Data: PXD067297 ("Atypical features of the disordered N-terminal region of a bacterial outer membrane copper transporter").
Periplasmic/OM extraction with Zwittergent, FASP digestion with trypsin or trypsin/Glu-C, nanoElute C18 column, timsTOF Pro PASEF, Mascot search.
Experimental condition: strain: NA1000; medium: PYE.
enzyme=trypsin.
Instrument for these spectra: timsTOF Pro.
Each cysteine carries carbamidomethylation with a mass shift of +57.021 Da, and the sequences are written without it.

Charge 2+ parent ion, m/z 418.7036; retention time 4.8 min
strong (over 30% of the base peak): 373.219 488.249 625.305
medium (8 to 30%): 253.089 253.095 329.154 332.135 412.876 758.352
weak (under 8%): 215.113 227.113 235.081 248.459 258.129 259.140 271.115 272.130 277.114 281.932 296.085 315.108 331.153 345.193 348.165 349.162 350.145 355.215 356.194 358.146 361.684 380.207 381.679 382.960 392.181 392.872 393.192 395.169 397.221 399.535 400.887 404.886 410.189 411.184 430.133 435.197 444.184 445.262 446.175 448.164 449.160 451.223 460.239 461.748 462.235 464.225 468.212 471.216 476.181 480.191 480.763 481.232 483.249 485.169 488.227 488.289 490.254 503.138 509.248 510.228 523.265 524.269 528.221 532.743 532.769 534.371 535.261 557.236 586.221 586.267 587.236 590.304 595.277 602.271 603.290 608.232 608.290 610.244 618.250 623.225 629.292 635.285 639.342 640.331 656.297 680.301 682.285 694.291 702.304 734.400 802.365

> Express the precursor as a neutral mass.
835.393 Da = 2 × (m/z − 1.00728).

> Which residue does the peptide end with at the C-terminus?
R, arginine.

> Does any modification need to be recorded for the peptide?
Modifications to report: none.

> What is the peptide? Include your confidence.
NPHDPTR
Probability: 0.95
Lower-ranked matches: none in contention

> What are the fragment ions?
- 373.219: y3
- 488.249: y4
- 625.305: y5
- 361.684: y6++
- 349.162: b3
- 259.140: y2-NH3
- 356.194: y3-NH3
- 471.216: y4-NH3
- 331.153: b3-H2O
- 332.135: b3-NH3
- 446.175: b4-H2O
- 410.189: parent-NH3++
- 350.145: internal PHD

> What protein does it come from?
AtzE family amidohydrolase (CCNA_02696, A0A0H3CAH9), residues 142 to 148.

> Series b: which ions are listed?
b3.